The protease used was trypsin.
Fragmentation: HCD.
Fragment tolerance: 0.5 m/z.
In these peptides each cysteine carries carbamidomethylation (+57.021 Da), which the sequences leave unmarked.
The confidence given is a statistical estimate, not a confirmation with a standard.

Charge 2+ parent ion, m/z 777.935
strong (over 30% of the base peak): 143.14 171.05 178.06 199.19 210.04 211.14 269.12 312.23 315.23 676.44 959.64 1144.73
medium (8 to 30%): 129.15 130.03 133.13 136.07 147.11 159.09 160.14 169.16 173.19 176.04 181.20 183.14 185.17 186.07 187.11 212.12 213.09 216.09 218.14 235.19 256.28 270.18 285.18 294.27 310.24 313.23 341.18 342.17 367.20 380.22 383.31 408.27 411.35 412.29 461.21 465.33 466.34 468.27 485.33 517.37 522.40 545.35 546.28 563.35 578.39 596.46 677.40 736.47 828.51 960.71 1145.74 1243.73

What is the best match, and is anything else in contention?
TPIVGQPSVPGGPVHL, secure

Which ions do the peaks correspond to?
a2 171.05 | b2-H2O 181.20 | b2 199.19 | y2 269.12 | b3-H2O 294.27 | b3 312.23 | a4 383.31 | b4 411.35 | y4 465.33 | b5 468.27 | y5 522.40 | b6-H2O 578.39 | b6 596.46 | y7 676.44 | y7 M+1 677.40 | y10 959.64 | y10 M+1 960.71 | y12 1144.73 | y12 M+1 1145.74 | y13 1243.73